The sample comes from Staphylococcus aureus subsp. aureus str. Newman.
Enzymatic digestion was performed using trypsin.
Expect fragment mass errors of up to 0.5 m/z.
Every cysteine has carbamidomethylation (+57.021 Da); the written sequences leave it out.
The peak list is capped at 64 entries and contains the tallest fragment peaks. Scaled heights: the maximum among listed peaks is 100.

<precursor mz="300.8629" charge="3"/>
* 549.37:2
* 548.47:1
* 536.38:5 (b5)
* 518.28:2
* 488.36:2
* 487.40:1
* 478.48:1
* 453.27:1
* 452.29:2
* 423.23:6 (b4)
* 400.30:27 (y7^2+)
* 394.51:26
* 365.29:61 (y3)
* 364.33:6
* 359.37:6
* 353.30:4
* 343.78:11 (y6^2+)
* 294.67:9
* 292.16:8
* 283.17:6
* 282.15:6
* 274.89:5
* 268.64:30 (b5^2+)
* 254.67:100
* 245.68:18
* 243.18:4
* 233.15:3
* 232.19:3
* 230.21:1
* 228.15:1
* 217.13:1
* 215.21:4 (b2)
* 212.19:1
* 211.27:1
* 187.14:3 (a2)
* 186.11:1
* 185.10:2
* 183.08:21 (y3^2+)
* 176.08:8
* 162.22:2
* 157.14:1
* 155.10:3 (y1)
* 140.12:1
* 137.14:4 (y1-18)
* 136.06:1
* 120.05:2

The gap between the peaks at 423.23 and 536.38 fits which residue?
gap=113.15; residue=leucine or isoleucine (L/I); residue mass=113.08

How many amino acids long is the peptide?
It has 8 residues.

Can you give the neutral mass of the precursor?
M = (m/z − 1.00728) × 3 = 899.567 Da.

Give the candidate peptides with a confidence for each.
TIHAIPLK(+8)
Certainty: almost certain, 99%

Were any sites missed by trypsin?
None present.